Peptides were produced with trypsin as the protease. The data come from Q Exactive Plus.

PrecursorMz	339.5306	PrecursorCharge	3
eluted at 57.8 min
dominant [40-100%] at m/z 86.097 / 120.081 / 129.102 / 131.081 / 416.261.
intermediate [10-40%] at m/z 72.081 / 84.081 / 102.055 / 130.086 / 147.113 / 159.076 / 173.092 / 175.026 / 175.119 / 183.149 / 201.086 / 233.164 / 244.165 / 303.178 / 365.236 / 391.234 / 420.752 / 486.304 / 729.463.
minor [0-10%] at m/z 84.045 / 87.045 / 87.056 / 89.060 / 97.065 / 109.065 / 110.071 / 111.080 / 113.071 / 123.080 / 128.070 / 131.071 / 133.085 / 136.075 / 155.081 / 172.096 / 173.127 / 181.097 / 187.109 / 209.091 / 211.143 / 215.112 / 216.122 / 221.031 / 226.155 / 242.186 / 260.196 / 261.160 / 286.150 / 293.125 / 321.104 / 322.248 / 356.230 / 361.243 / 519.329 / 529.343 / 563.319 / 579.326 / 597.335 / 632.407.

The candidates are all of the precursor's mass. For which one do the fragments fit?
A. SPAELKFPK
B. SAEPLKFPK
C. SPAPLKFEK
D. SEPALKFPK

Choice B (SAEPLKFPK).

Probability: 99%
Peak labels:
84.045 → imm E-H2O
84.081 → imm K-NH3
86.097 → imm L/I
102.055 → imm E
120.081 → imm F
129.102 → y1-H2O
130.086 → y1-NH3
131.081 → a2
147.113 → y1
159.076 → b2
173.092 → AE-CO internal
183.149 → PL-CO internal
201.086 → AE internal
211.143 → PL internal
226.155 → y2-H2O
242.186 → LK internal
244.165 → y2
365.236 → y6++
391.234 → y3
420.752 → y7-H2O++
486.304 → PLKF internal
519.329 → y4
632.407 → y5
729.463 → y6